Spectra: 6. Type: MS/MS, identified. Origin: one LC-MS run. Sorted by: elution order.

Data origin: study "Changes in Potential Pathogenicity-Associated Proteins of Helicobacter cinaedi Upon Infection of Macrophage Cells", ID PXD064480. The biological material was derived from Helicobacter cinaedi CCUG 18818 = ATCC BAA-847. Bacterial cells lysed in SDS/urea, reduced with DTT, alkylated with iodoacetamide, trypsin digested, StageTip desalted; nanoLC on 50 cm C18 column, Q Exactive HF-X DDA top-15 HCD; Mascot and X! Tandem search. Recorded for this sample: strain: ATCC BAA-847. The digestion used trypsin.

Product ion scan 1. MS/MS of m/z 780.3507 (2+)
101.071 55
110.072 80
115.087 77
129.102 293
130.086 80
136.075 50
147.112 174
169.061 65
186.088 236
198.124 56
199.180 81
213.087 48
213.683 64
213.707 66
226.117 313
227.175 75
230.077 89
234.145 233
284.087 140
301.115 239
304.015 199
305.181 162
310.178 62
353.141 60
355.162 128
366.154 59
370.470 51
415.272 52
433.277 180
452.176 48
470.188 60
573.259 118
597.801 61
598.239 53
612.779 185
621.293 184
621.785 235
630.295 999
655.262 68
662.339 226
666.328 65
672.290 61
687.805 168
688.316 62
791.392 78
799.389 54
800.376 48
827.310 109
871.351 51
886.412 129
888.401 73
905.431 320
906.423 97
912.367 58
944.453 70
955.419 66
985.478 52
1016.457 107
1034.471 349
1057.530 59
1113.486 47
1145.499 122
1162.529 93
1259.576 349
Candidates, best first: {"ANDPQENENDKASK": "99%"}
Chemical formula: C61H98N20O28 | Precursor mass error: +0.6 ppm | Precursor neutral mass: 1558.687 Da
Annotation: 101.071 [imm. Q] | 129.102 [y1-H2O] | 130.086 [y1-NH3] | 147.112 [y1] | 169.061 [b2-NH3] | 186.088 [b2] | 198.124 [internal PQ-CO] | 213.087 [internal DP] | 226.117 [internal PQ] | 230.077 [internal ND] | 234.145 [y2] | 284.087 [b3-NH3] | 301.115 [b3] | 305.181 [y3] | 355.162 [internal PQE] | 415.272 [y4-H2O] | 433.277 [y4] | 470.188 [internal DPQE] | 573.259 [y10-NH3(2+)] | 621.293 [y11-H2O(2+)] | 621.785 [y11-NH3(2+)] | 630.295 [y11(2+)] | 655.262 [b6] | 662.339 [y6] | 687.805 [y12(2+)] | 791.392 [y7] | 888.401 [y8-NH3] | 905.431 [y8] | 1016.457 [y9-H2O] | 1034.471 [y9] | 1145.499 [y10-NH3] | 1162.529 [y10] | 1259.576 [y11]

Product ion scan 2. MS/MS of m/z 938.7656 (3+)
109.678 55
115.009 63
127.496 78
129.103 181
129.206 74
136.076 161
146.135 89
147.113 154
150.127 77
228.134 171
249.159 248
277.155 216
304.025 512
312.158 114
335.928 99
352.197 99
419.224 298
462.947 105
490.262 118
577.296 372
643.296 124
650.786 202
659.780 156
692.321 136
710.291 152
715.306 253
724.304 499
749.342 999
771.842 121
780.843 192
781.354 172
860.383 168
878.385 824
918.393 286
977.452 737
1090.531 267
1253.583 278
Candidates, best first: {"LADC[+57.0215]QSKDPSESEIYLVEGDSAGGSAK isolated at M+1": "99%"}
Chemical formula: C116H185N31O48S | Precursor neutral mass: 2813.275 Da (M+1 peak)
Annotation: 129.103 [y1-H2O] | 136.076 [imm. Y] | 147.113 [y1] | 249.159 [internal IY-CO] | 277.155 [internal IY] | 419.224 [y5] | 490.262 [y6] | 577.296 [y7] | 643.296 [internal PSESEI] | 650.786 [b12-H2O(2+)] | 659.780 [b12(2+)] | 692.321 [y8] | 715.306 [b13-H2O(2+)] | 724.304 [b13(2+)] | 749.342 [y9] | 771.842 [b14-H2O(2+)] | 780.843 [b14(2+)] | 860.383 [y10-H2O] | 878.385 [y10] | 918.393 [b8] | 977.452 [y11] | 1090.531 [y12] | 1253.583 [y13]

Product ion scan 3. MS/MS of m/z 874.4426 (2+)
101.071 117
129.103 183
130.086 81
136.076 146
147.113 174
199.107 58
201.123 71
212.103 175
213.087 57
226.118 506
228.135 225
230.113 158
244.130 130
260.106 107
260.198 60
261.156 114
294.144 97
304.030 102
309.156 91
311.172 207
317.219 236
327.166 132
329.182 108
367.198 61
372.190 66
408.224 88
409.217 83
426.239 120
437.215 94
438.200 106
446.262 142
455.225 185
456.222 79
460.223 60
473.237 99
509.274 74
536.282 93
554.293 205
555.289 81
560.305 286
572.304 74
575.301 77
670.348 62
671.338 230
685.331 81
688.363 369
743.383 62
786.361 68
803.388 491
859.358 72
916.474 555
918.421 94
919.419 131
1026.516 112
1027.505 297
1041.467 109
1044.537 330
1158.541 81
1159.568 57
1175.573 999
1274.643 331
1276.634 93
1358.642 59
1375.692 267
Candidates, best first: {"GSVQTVMQLDQNEGLK isolated at M+1": "99%"}
Chemical formula: C72H123N21O27S | Precursor neutral mass: 1746.871 Da (M+1 peak)
Annotation: 101.071 [imm. Q] | 129.103 [y1-H2O] | 130.086 [y1-NH3] | 147.113 [y1] | 201.123 [internal TV] | 212.103 [internal QT-H2O] | 226.118 [b3-H2O] | 228.135 [internal VQ] | 230.113 [internal QT] | 244.130 [b3] | 260.106 [internal MQ] | 260.198 [y2] | 311.172 [internal VQT-H2O] | 317.219 [y3] | 329.182 [internal VQT] | 372.190 [b4] | 446.262 [y4] | 455.225 [b5-H2O] | 460.223 [internal QTVM] | 473.237 [b5] | 554.293 [b6-H2O] | 560.305 [y5] | 572.304 [b6] | 670.348 [y6-H2O] | 671.338 [y6-NH3] | 685.331 [b7-H2O] | 688.363 [y6] | 786.361 [y7-NH3] | 803.388 [y7] | 916.474 [y8] | 1026.516 [y9-H2O] | 1027.505 [y9-NH3] | 1044.537 [y9] | 1158.541 [y10-NH3] | 1175.573 [y10] | 1274.643 [y11] | 1375.692 [y12]

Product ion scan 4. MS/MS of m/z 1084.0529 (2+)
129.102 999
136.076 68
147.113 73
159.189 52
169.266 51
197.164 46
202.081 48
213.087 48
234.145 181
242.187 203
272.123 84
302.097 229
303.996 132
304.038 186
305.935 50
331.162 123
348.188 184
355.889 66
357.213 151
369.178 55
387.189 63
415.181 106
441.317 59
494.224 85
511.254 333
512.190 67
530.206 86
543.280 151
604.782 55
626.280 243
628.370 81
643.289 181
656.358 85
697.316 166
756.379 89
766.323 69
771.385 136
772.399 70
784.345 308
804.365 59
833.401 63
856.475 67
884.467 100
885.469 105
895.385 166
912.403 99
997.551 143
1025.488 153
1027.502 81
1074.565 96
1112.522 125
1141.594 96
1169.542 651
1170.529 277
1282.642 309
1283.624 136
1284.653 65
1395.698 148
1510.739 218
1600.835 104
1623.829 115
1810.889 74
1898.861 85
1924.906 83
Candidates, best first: {"LKN[+0.9840]GEIDLLGSLQSADYNSK isolated at M+1": "90%"}
Chemical formula: C93H152N24O35 | Precursor neutral mass: 2166.091 Da (M+1 peak)
Annotation: 129.102 [y1-H2O] | 136.076 [imm. Y] | 147.113 [y1] | 202.081 [internal NS] | 234.145 [y2] | 242.187 [b2] | 302.097 [internal N[+0.9840]GE] | 331.162 [y3-NH3] | 348.188 [y3] | 357.213 [b3] | 415.181 [internal N[+0.9840]GEI] | 494.224 [y4-NH3] | 511.254 [y4] | 543.280 [b5] | 626.280 [y5] | 628.370 [a6] | 656.358 [b6] | 697.316 [y6] | 766.323 [y7-H2O] | 771.385 [b7] | 784.345 [y7] | 856.475 [a8] | 884.467 [b8] | 885.469 [b8 isotope] | 895.385 [y8-NH3] | 912.403 [y8] | 997.551 [b9] | 1025.488 [y9] | 1112.522 [y10] | 1141.594 [b11] | 1169.542 [y11] | 1282.642 [y12] | 1395.698 [y13] | 1510.739 [y14] | 1623.829 [y15] | 1924.906 [y18]

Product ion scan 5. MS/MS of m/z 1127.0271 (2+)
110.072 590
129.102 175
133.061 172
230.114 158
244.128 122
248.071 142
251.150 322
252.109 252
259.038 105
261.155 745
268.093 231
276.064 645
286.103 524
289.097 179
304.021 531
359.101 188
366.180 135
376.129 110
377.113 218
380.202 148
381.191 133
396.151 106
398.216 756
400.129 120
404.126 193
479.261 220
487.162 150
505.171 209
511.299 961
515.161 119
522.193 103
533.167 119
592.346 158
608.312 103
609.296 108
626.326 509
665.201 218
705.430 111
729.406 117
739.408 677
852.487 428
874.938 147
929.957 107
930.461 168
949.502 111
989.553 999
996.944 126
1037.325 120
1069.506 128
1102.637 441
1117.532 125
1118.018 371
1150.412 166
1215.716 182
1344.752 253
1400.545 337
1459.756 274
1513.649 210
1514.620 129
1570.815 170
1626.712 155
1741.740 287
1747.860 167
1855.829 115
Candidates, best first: {"DC[+57.0215]TQC[+57.0215]QDELLHILDLHNK isolated at M+1": "99%"}
Chemical formula: C93H150N28O33S2 | Precursor neutral mass: 2252.040 Da (M+1 peak)
Annotation: 110.072 [imm. H] | 129.102 [y1-H2O] | 230.114 [internal TQ] | 244.128 [y2-NH3] | 248.071 [a2] | 251.150 [internal LH] | 252.109 [internal HN] | 261.155 [y2] | 276.064 [b2] | 289.097 [internal QC[+57.0215]] | 359.101 [b3-H2O] | 377.113 [b3] | 380.202 [y3-H2O] | 381.191 [y3-NH3] | 398.216 [y3] | 404.126 [internal C[+57.0215]QD] | 479.261 [internal HILD] | 487.162 [b4-H2O] | 505.171 [b4] | 511.299 [y4] | 533.167 [internal C[+57.0215]QDE] | 608.312 [y5-H2O] | 609.296 [y5-NH3] | 626.326 [y5] | 665.201 [b5] | 739.408 [y6] | 852.487 [y7] | 929.957 [y15-NH3(2+)] | 930.461 [y15-NH3(2+) isotope] | 989.553 [y8] | 1037.325 [b8] | 1102.637 [y9] | 1117.532 [parent-H2O(2+)] | 1118.018 [parent-NH3(2+)] | 1150.412 [b9] | 1215.716 [y10] | 1344.752 [y11] | 1400.545 [b11] | 1513.649 [b12] | 1570.815 [y13-NH3] | 1626.712 [b13] | 1741.740 [b14] | 1747.860 [y14]

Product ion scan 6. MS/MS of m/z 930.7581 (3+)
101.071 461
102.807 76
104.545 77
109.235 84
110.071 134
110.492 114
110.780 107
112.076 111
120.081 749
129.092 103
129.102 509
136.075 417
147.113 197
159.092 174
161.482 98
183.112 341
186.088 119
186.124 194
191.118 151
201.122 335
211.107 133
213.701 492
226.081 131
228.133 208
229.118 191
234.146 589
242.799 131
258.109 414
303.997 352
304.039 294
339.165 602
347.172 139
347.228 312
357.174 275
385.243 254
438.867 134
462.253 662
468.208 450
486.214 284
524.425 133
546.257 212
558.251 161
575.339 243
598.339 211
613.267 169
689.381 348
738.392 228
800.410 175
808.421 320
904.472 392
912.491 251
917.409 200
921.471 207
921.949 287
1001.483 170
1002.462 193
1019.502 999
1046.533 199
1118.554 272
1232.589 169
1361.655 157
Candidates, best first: {"EVQEWSGTYNFSENVDSQNIDLSK isolated at M+1": "98%"}
Chemical formula: C120H177N31O46 | Precursor neutral mass: 2789.252 Da (M+1 peak)
Annotation: 101.071 [imm. Q] | 120.081 [imm. F] | 129.102 [y1-H2O] | 136.075 [imm. Y] | 147.113 [y1] | 159.092 [imm. W] | 201.122 [a2] | 211.107 [b2-H2O] | 228.133 [internal VQ] | 229.118 [b2] | 234.146 [y2] | 258.109 [internal QE] | 339.165 [b3-H2O] | 347.228 [y3] | 357.174 [b3] | 462.253 [y4] | 468.208 [b4-H2O] | 486.214 [b4] | 575.339 [y5] | 689.381 [y6] | 800.410 [y7-NH3] | 904.472 [y8] | 917.409 [b8] | 1001.483 [y9-H2O] | 1002.462 [y9-NH3] | 1019.502 [y9] | 1118.554 [y10] | 1232.589 [y11] | 1361.655 [y12]